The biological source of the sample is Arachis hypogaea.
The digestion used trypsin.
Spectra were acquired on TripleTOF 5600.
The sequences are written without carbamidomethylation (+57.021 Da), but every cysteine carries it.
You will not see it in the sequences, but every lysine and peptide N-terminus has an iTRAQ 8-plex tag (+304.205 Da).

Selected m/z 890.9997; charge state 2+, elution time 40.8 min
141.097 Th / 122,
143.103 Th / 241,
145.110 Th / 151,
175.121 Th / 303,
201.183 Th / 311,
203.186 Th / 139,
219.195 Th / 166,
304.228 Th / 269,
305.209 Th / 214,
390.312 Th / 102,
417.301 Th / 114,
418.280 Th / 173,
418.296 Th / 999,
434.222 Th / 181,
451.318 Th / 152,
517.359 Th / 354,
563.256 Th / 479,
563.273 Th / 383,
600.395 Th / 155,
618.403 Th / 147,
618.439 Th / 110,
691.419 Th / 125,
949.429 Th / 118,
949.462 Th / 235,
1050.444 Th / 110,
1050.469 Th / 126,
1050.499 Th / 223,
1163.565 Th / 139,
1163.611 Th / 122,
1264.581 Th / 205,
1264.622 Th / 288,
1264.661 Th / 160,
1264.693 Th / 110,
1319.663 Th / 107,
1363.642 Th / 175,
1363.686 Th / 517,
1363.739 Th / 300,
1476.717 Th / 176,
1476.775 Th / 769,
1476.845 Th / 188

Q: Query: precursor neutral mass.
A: M = (m/z − 1.00728) × 2 = 1779.985 Da.

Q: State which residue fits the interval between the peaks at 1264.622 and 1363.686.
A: Observed difference: 99.064. Matching residue: valine (V). Residue mass: 99.068.

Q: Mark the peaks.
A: 175.121 y1 +R | 434.222 y3 +QM | 563.256 y4 +E | 949.429 y8 | 1050.499 y9 +T | 1163.565 y10 +L | 1264.622 y11 +T | 1363.686 y12 +V | 418.296 b1 +L | 517.359 b2 +V | 618.403 b3 +T | 600.395 b3-H2O | 305.209 tag ion

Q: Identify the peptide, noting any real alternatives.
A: LVTLTGTLDEQMR - almost certain

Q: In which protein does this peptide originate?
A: K Homology domain-containing protein (Ahy_A09g042730, A0A444XRP0), residues 171 to 183.

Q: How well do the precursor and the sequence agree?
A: +7.9 ppm, based on a calculated m/z of 890.9926.

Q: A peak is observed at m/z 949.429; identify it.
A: Ion y8 is the peak at m/z 949.429: the last 8 residues (GTLDEQMR), charge 1+.

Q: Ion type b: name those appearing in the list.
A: b1, b2 and b3.